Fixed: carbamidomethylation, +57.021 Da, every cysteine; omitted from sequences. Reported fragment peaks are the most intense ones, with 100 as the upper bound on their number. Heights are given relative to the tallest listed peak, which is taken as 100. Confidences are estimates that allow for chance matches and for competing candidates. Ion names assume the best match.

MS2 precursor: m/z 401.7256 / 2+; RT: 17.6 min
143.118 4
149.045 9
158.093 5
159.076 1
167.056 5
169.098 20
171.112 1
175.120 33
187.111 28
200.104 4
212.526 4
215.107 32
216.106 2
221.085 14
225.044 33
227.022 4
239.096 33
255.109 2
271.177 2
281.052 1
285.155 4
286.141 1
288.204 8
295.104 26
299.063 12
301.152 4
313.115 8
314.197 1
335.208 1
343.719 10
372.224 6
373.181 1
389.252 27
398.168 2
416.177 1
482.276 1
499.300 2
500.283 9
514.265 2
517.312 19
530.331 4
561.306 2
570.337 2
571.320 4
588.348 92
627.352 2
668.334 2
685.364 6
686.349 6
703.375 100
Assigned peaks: 158.09 is y1-NH3, 175.12 is y1, 187.11 is a2, 200.10 is int AQ, 271.18 is y2-NH3, 286.14 is b3, 288.20 is y2, 301.15 is int AQT, 372.22 is y3-NH3, 389.25 is y3, 416.18 is int DAQT, 499.30 is y4-H2O, 500.28 is y4-NH3, 517.31 is y4, 570.34 is y5-H2O, 571.32 is y5-NH3, 588.35 is y5, 685.36 is y6-H2O, 686.35 is y6-NH3, 703.38 is y6
Best hit: VDAQTIR (99%)
Explained intensity: 59% | Bonds covered: 6 of 6 | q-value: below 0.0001 | Source protein: Outer membrane protein assembly factor BamA (bamA, Q57CY5) | Position in protein: 52-58 | Organism: Brucella abortus

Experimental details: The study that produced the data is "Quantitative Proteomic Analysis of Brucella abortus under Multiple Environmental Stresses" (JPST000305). Species sampled: Brucella abortus. Sample details: strain: 104-M; material: cells. The proteins underwent trypsin digestion. Data acquired on Q Exactive.